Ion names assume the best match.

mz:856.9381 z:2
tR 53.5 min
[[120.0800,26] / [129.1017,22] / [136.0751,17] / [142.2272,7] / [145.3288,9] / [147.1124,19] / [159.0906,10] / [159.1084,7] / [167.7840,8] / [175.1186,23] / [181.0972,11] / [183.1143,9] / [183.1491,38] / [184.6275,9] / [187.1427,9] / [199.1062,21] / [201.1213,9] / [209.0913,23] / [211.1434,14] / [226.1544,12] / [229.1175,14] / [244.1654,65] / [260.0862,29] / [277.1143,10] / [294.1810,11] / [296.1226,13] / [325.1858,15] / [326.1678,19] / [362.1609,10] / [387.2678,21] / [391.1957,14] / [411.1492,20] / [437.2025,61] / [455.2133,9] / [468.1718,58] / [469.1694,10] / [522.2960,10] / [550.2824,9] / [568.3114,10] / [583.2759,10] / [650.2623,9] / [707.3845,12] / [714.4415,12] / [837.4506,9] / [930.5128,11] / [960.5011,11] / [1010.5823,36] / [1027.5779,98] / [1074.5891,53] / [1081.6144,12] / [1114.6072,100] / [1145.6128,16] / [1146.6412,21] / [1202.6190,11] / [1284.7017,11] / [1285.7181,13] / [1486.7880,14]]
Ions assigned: y1+ = 175.1186 | a2+ = 199.1062 | b2-H2O+ = 209.0913 | int. SDG = 260.0862 | b3-H2O+ = 296.1226 | y3+ = 387.2678 | b4-H2O+ = 411.1492 | b5-H2O+ = 468.1718 | y6+ = 714.4415 | y8+ = 930.5128 | y9+ = 1027.5779 | y10+ = 1114.6072 | y12+ = 1284.7017 | y14+ = 1486.7880
Peptide candidates:
1. EPSDGLSPSELVDVLR	very strong
PTMs: none; Elemental formula: C73H121N19O28; Mass error: -0.7 ppm; Intensity explained: 39%; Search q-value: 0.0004; Stretches of unproven order: E1-P2, S3-D4, G5-L6, S9-E10, L11-D13, V14-L15

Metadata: Taxonomy: Arabidopsis thaliana. Cleaved with trypsin. Note that the data were acquired on Orbitrap Exploris 480 with HCD fragmentation.